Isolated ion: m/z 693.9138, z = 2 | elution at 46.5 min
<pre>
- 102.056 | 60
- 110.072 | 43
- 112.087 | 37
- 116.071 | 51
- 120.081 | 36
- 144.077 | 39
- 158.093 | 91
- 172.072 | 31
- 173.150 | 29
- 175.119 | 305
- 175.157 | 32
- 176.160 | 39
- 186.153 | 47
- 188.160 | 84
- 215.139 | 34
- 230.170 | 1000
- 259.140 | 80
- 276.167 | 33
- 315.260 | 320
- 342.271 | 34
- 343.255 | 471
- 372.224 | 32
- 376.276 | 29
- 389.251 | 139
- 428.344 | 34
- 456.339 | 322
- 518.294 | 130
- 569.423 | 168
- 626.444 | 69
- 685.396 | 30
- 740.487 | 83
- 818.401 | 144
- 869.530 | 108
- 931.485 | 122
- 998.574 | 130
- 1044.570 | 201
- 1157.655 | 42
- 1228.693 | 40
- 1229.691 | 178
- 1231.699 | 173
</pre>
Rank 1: (tmt)-ILIGNEELTR
Match probability: 99%
Modifications: a TMT 6/10/11-plex tag on the N-terminus; Chemical formula: C58[13C]4H108N15[15N]O19; Calculated monoisotopic mass: 1385.8081 Da; Bond coverage: 9 of 9; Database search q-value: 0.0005; Protein match: THO complex subunit 1 (Thoc1, Q8R3N6); Position in protein: 431-440; Neutral mass: 1385.813 Da
What each peak is:
175.119 → y1
276.167 → y2
389.251 → y3
518.294 → y4
818.401 → y7
931.485 → y8
1044.570 → y9
343.255 → b1
456.339 → b2
569.423 → b3
626.444 → b4
740.487 → b5
869.530 → b6
998.574 → b7
158.093 → y1-NH3
259.140 → y2-NH3
372.224 → y3-NH3
315.260 → a1
428.344 → a2
685.396 → precursor-NH3²⁺
144.077 → int(GN-CO)
172.072 → int(GN)
215.139 → int(LT)
102.056 → immonium E
112.087 → immonium R-NH3
230.170 → whole tag

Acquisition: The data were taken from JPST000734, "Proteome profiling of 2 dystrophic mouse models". Species sampled: Mus musculus. Sample conditions: strain: C57BL/6 background; material: tibialis anterior muscle; health: mixed: healthy and Duchenne muscular dystrophy models; multiplexed genotypes: wild type, mdx, mdx52 (3 mice each); fraction: IEF fraction 49. The protein sample was treated with trypsin for digestion. Measured on Q Exactive (HCD).